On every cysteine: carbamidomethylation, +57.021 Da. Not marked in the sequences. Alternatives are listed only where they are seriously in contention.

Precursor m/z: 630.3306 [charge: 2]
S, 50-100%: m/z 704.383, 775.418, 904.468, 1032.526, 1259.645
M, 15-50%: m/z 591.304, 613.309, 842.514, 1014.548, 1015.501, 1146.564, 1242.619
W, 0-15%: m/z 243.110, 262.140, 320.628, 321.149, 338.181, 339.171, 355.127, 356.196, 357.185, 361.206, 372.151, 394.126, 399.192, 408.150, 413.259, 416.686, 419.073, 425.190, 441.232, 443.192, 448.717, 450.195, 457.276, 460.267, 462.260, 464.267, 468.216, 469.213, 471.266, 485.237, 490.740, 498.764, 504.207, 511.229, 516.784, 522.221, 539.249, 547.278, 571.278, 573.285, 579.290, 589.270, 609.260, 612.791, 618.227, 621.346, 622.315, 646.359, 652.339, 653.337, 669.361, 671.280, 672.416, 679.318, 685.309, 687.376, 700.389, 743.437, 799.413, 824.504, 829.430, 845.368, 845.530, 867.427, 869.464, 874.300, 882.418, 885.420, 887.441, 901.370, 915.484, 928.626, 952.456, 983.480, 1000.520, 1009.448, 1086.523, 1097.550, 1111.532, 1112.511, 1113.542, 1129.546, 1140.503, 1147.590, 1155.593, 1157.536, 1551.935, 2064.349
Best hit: LNQEALETVDK
Est. probability: 99%
Formula: C53H90N14O21
Calculated monoisotopic mass: 1258.6405 Da
Cleavages seen: 10 of 10
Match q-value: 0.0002
Residues the ladder does not order: none
Marked peaks:
* 262.140 = y2 +DK
* 361.206 = y3 +V
* 462.260 = y4 +T
* 591.304 = y5 +E
* 704.383 = y6 +L
* 775.418 = y7 +A
* 904.468 = y8 +E
* 1032.526 = y9 +Q
* 1146.564 = y10 +N
* 356.196 = b3 +LNQ
* 485.237 = b4 +E
* 669.361 = b6 +AL
* 1113.542 = b10
* 573.285 = y5-H2O
* 887.441 = y8-NH3
* 1015.501 = y9-NH3
* 1129.546 = y10-NH3
* 338.181 = b3-H2O
* 339.171 = b3-NH3
* 468.216 = b4-NH3
* 539.249 = b5-NH3
* 652.339 = b6-NH3
* 882.418 = b8-NH3
* 1259.645 = p
* 243.110 = int(NQ)
* 372.151 = int(NQE)
* 443.192 = int(NQEA)

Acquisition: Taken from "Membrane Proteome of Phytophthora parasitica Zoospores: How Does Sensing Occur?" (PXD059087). Sample origin: Phytophthora nicotianae. Sample conditions: material: zoospore flagella membrane fraction; time: zoospore stage; medium: V8 liquid medium, then 2% water agar for 7 days, zoospores released in water; extract: membrane-enriched (Mem-PER), SDS-PAGE gel band in-gel tryptic digest. The protein sample was treated with trypsin for digestion. Instrument for these spectra: timsTOF Pro.